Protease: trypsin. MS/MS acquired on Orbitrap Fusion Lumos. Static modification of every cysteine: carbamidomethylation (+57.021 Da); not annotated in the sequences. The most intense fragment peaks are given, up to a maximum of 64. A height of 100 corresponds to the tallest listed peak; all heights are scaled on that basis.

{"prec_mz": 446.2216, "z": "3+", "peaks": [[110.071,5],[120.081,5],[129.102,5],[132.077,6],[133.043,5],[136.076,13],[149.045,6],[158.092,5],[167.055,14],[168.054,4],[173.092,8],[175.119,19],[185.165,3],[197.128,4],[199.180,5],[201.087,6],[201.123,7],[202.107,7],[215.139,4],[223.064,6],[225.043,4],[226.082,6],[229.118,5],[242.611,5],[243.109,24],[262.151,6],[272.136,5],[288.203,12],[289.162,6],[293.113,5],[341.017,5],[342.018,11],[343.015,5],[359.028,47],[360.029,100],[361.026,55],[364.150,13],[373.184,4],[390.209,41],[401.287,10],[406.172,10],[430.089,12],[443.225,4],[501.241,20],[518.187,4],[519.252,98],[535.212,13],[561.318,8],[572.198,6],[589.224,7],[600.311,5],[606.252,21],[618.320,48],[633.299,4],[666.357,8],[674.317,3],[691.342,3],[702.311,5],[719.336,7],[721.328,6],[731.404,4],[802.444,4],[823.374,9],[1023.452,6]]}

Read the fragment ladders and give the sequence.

With m/z 446.2216 and charge 3+, the precursor has a neutral mass of 1335.643 Da.

y series (read from the C-terminus; start 19.018, water plus a proton):
y1 175.119: +156.101 = R
y2 289.162: +114.043 = N
y3 390.209: +101.047 = T
y4 519.252: +129.043 = E
y5 618.320: +99.068 = V
y6 731.404: +113.084 = L/I
y7 802.444: +71.040 = A
Last y -> MH+ (whole peptide): 534.21 = an unread stretch

Series: b; read from: N-terminus; start: a proton (1.007):
b2 243.109: +242.102 = a gap, perhaps N + Q
b3 406.172: +163.063 = Y
b4 535.212: +129.040 = E
b5 606.252: +71.040 = A
b6 719.336: +113.084 = L/I

Result: <gap 242.102>YEALVETNR, incomplete where a mass is shown. Each L may be isoleucine.

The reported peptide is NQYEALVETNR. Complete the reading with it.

242.102 = NQ (calculated 242.102)
The whole peptide comes to 1335.642 Da, against 1335.643 measured.

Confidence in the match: 99%
Fragment assignments: 136.076 (imm Y), 158.092 (y1-NH3), 173.092 (internal-EA-CO), 175.119 (y1), 201.087 (internal-EA), 201.123 (internal-VE-CO), 226.082 (b2-NH3), 229.118 (internal-VE), 243.109 (b2), 272.136 (y2-NH3), 289.162 (y2), 293.113 (internal-YE), 364.150 (internal-YEA), 373.184 (y3-NH3), 390.209 (y3), 406.172 (b3), 501.241 (y4-H2O), 518.187 (b4-NH3), 519.252 (y4), 535.212 (b4), 589.224 (b5-NH3), 600.311 (y5-H2O), 606.252 (b5), 618.320 (y5), 691.342 (a6), 702.311 (b6-NH3), 719.336 (b6), 731.404 (y6), 802.444 (y7)